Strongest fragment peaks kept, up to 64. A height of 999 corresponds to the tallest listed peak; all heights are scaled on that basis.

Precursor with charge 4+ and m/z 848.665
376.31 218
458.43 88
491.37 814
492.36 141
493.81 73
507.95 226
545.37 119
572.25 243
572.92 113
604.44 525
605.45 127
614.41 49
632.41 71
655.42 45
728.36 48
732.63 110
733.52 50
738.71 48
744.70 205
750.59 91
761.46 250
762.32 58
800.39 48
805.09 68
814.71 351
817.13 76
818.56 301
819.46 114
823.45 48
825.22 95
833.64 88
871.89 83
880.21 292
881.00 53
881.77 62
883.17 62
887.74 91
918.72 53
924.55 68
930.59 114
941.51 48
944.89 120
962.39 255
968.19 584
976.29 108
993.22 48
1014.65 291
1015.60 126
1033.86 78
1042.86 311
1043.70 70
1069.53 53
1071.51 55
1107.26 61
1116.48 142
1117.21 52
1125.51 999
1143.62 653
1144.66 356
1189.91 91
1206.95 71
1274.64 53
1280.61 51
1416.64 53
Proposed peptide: [TMT6plex]-SEVSEGPVEPSNWDQNVQSMETQIDK[TMT6plex]
Confidence in the match: very high
Other contenders: none
Theoretical neutral mass: 3390.6291 Da; Intensity explained: 65%; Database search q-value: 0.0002; From protein: YLP motif-containing protein 1 (YLPM1, P49750); Protein positions: 912-937; Order not fixed by the main ion series: S1-V3, P10-N12, Q15-N16, Q18-E21
Labelled peaks: y1 at 376.31, y2 at 491.37, y3 at 604.44, y4 at 732.63, y5 at 833.64, y13++ at 883.17, y14++ at 976.29, y17++ at 1125.51, y18++ at 1189.91, b3 at 545.37, b4 at 632.41, b5 at 761.46, b6 at 818.56, b7++ at 458.43, b8 at 1014.65, b8++ at 507.95, b9 at 1143.62, b13++ at 814.71, b14++ at 871.89, b16++ at 993.22, b17++ at 1042.86, b4-H2O at 614.41, b6-H2O at 800.39, y2 isotope at 492.36, y3 isotope at 605.45, y4 isotope at 733.52, b5 isotope at 762.32, b6 isotope at 819.46, b8 isotope at 1015.60, b9 isotope at 1144.66

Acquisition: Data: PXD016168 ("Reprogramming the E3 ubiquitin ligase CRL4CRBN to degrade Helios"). Biological source: Homo sapiens. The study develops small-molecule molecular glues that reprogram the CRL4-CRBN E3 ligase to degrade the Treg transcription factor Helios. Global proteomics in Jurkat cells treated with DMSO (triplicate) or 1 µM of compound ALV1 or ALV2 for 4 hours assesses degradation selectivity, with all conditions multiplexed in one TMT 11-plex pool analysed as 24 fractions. Recorded for this sample: run type: fraction series; strain: Jurkat; material: cells; health: T-cell acute lymphoblastic leukemia cell line; time: 4 hours; tmt channels: vehicle (DMSO) x3, ALV1 1 µM, ALV2 1 µM; fraction: 18. Proteins were subjected to digestion with trypsin. Fragmentation: CID; instrument: Orbitrap Fusion Lumos. MS2 resolution: low (0.5 m/z tolerance).